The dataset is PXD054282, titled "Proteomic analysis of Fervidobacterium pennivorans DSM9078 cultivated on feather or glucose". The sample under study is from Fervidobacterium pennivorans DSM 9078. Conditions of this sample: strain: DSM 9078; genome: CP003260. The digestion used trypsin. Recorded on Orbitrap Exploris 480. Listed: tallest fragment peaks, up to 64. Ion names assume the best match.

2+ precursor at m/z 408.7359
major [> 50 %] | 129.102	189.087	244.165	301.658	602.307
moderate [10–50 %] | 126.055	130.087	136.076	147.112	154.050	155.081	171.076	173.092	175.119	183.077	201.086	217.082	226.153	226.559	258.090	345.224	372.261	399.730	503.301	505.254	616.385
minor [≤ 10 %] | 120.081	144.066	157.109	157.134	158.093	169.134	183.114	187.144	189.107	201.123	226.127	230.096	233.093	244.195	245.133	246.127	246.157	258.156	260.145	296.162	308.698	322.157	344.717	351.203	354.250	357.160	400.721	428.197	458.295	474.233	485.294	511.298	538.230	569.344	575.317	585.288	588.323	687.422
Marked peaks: y1-H2O at 129.102, y1-NH3 at 130.087, y1 at 147.112, a2 at 173.092, b2-H2O at 183.077, b2 at 201.086, y2-H2O at 226.153, y2 at 244.165, b3-H2O at 296.162, y5 2+ at 308.698, y3-H2O at 354.250, y3 at 372.261, p-H2O 2+ at 399.730, y4 at 503.301, y5 at 616.385, y6 at 687.422
Call: EALMKPK, confident
Modified residues: none; Calculated mass: 815.4575 Da; Error: -0.3 ppm; Share of listed intensity explained: 35%; Backbone bonds with an ion: 6 of 6; Protein: Ribosome biogenesis GTPase YqeH (Ferpe_1604, H9UDS0); Organism: Fervidobacterium pennivorans; Measured neutral mass: 815.457 Da; Residues the ladder does not order: none